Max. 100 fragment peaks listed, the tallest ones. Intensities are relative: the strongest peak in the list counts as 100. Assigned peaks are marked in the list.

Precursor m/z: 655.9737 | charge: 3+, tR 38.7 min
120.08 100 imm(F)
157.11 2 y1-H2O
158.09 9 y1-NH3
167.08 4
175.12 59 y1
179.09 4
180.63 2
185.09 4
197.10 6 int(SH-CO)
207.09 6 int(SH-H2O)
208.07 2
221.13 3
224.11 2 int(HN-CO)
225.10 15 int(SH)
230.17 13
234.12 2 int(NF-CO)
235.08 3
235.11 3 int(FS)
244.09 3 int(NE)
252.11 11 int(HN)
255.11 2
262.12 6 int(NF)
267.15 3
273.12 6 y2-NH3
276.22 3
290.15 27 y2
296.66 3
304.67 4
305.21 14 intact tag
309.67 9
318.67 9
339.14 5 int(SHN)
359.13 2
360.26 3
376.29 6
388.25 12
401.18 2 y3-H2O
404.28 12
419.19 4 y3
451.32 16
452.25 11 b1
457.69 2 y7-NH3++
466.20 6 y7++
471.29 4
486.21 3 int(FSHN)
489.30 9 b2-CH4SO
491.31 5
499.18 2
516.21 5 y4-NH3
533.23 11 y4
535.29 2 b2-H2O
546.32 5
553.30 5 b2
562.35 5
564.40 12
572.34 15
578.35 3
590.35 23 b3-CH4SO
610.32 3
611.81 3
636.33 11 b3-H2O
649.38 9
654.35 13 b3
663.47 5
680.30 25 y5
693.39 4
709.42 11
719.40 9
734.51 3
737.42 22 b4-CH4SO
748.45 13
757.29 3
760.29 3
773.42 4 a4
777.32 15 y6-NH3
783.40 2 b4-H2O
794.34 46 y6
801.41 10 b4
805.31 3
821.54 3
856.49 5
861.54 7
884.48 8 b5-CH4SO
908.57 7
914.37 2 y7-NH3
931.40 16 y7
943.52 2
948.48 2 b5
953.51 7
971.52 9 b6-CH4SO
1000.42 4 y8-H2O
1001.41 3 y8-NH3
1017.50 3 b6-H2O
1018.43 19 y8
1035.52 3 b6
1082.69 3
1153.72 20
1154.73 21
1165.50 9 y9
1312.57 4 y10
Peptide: [+304.2071]-M[+15.9949]TTFFSHNFNEDR (confidence 99%)
Modifications: a TMTpro tag on the N-terminus and oxidation on M1
Chemical formula: C80[13C]7H125N21[15N]2O27S
Monoisotopic mass: 1964.9012 Da
Error: -1.0 ppm
Share of listed intensity explained: 65%
Backbone bonds with an ion: 12 of 12
Taxon: Rattus norvegicus
Order not shown by the fragments: none

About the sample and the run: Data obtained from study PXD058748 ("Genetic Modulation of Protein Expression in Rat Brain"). Sample: Rattus norvegicus. The sample: material: whole brain. Proteins were proteolysed with trypsin. Tandem mass spectra were obtained on Orbitrap Fusion by means of HCD fragmentation.